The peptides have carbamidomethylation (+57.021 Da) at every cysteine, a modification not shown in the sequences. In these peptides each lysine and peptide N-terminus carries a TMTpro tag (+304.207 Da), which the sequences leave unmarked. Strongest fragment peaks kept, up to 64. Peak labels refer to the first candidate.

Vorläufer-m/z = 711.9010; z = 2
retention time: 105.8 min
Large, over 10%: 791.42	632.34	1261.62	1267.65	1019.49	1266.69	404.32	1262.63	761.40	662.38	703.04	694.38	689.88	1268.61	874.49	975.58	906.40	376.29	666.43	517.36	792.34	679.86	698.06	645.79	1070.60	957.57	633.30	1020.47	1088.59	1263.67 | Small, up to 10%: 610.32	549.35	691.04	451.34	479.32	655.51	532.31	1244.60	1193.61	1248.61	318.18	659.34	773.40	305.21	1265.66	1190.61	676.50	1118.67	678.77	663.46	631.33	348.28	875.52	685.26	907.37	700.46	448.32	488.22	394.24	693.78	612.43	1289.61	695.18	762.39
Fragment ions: y3 +LCR (448.32), y4 +T (549.35), y5 +L (662.38), y6 +E (791.42), y7 +D (906.40), y8 +L (1019.49), b1 +V (404.32), b2 +L (517.36), b3 +D (632.34), b4 +E (761.40), b5 +L (874.49), b6 +T (975.58), b7 +L (1088.59), b8 +C (1248.61), y2-NH3 (318.18), y4-NH3 (532.31), y6-H2O (773.40), b6-H2O (957.57), b7-H2O (1070.60), a1 (376.29), prec-H2O^2 (703.04), b3+i (633.30), y5+i (663.46), b4+i (762.39), y6+i (792.34), b5+i (875.52), y7+i (907.37), y8+i (1020.47)
Suggested sequence: VLDELTLCR (0.70); else VLDEITLCR (0.30)
Precursor neutral mass: 1421.787 Da

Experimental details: The sample comes from Homo sapiens. The sample: strain: HEK293; material: streptavidin pulldown of cell lysate; extract: biotinylated proteins (BASU proximity labelling, streptavidin enrichment); mixed conditions: ZIKV sfRNA-BoxB or control RNA motif, Zika virus or mock infection. Proteins were digested with trypsin. Peptides were fragmented with CID and the spectra were recorded on Q Exactive HF. Low-resolution MS/MS; allow 0.5 m/z on fragment masses.